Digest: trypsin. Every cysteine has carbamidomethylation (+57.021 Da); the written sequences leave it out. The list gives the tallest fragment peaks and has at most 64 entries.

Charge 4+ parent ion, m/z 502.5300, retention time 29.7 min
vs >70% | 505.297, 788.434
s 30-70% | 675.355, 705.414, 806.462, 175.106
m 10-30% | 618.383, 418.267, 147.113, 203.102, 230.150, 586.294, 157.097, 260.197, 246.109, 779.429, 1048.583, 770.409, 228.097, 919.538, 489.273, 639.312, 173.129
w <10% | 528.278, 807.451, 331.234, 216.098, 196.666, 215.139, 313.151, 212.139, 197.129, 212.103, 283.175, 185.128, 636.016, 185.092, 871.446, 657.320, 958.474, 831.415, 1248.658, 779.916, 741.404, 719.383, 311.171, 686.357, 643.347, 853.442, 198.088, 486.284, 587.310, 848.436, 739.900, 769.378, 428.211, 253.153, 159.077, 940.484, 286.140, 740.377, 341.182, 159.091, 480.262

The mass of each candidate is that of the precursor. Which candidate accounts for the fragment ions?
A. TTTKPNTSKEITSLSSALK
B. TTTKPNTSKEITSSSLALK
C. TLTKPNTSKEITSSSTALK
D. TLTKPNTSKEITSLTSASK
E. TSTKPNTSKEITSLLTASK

A; TTTKPNTSKEITSLSSALK.

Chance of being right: 0.99
Peaks accounted for: 147.11 [y1], 159.08 [int SA], 175.11 [a2], 185.09 [b2-18], 185.13 [int AL], 197.13 [int IT-18], 198.09 [int NT-18], 203.10 [b2], 212.10 [int PN], 212.14 [int TK-18], 215.14 [int IT], 216.10 [int NT], 228.10 [int SSA-18], 230.15 [int TK], 246.11 [int SSA], 253.15 [y5^2], 260.20 [y2], 286.14 [b3-18], 313.15 [int PNT], 331.23 [y3], 418.27 [y4], 480.26 [b9^2], 505.30 [y5], 528.28 [int PNTSK], 618.38 [y6], 636.02 [y18^3], 643.35 [b6], 657.32 [int PNTSKE], 686.36 [b13-18^2], 705.41 [y7], 739.90 [y14^2], 779.43 [y15-18^2], 779.92 [y15-17^2], 788.43 [y15^2], 806.46 [y8], 831.42 [b8], 919.54 [y9], 1048.58 [y10]